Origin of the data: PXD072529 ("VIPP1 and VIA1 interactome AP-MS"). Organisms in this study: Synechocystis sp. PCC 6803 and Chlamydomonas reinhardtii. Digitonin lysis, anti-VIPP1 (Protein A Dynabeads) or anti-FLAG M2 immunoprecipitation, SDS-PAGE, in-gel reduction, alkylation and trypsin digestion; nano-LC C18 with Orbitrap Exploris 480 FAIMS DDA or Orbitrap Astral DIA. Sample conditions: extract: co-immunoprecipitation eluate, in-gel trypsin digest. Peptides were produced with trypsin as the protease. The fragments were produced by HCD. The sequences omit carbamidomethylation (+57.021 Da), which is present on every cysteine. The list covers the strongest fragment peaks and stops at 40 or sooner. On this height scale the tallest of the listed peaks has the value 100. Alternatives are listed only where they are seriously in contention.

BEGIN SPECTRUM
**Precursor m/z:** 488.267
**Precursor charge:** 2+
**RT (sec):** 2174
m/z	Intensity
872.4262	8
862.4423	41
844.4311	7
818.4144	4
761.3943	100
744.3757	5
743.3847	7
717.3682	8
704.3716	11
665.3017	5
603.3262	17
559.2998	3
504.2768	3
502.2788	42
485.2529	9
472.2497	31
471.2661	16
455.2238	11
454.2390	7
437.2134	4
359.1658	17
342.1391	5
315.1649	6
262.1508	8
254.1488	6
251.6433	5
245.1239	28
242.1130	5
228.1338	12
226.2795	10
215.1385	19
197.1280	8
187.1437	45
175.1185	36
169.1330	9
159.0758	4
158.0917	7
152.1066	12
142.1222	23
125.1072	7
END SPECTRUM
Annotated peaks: {"175.1185": "y1+", "502.2788": "y4+", "251.6433": "y4++", "603.3262": "y5+", "704.3716": "y6+", "761.3943": "y7+", "862.4423": "y8+", "215.1385": "b2+", "158.0917": "y1-NH3+", "485.2529": "y4-NH3+", "743.3847": "y7-H2O+", "744.3757": "y7-NH3+", "844.4311": "y8-H2O+", "197.1280": "b2-H2O+", "254.1488": "b3-H2O+", "187.1437": "a2+", "159.0758": "int TG"}
Rank 1: LTGTTPVMR, 99%
PTMs: none
Molecular formula: C41H74N12O13S
Monoisotopic mass: 974.5219 Da
Intensity explained: 60%
Bond coverage: 6 of 8
Protein: methionine--tRNA ligase (CHLRE_02g087950v5, A0A2K3E124)
Position in protein: 373-381
Organism: Chlamydomonas reinhardtii
Precursor neutral mass: 974.519 Da
Order taken from the database: P6-M8